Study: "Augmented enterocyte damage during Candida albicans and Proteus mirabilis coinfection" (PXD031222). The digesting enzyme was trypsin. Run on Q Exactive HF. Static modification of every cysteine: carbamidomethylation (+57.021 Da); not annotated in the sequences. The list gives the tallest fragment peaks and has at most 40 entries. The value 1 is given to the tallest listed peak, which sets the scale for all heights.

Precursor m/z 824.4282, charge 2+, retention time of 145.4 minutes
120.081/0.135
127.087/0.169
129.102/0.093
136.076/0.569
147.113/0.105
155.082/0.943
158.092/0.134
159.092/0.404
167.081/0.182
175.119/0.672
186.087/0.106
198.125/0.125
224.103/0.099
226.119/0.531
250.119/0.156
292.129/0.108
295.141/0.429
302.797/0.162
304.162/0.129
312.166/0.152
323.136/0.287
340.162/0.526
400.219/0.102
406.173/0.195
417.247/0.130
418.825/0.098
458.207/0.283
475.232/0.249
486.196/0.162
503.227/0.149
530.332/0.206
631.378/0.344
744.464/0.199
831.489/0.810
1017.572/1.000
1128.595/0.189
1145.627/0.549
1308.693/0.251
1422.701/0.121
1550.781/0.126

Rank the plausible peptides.
PGANYQWSLTLLER (secure, 99%)

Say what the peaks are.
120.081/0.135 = ?
127.087/0.169 = a2+
129.102/0.093 = ?
136.076/0.569 = immonium Y
147.113/0.105 = ?
155.082/0.943 = b2+
158.092/0.134 = y1-NH3+
159.092/0.404 = immonium W
167.081/0.182 = ?
175.119/0.672 = y1+
186.087/0.106 = internal-AN
198.125/0.125 = a3+
224.103/0.099 = ?
226.119/0.531 = b3+
250.119/0.156 = ?
292.129/0.108 = internal-YQ
295.141/0.429 = ?
302.797/0.162 = ?
304.162/0.129 = y2+
312.166/0.152 = a4+
323.136/0.287 = b4-NH3+
340.162/0.526 = b4+
400.219/0.102 = y3-NH3+
406.173/0.195 = internal-NYQ
417.247/0.130 = y3+
418.825/0.098 = ?
458.207/0.283 = ?
475.232/0.249 = a5+
486.196/0.162 = b5-NH3+
503.227/0.149 = b5+
530.332/0.206 = y4+
631.378/0.344 = y5+
744.464/0.199 = y6+
831.489/0.810 = y7+
1017.572/1.000 = y8+
1128.595/0.189 = y9-NH3+
1145.627/0.549 = y9+
1308.693/0.251 = y10+
1422.701/0.121 = ?
1550.781/0.126 = y13+

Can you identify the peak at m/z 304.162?
m/z 304.162 is y2+: the last 2 residues (ER), charge 1+.

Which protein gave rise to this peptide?
Lipoyl synthase (lipA, B4EV01, Proteus mirabilis), residues 207 to 220.

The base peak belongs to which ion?
What appears at m/z 1017.572 is y8+, namely the last 8 residues (WSLTLLER), charge 1+.

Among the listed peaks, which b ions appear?
b2, b3, b4 and b5.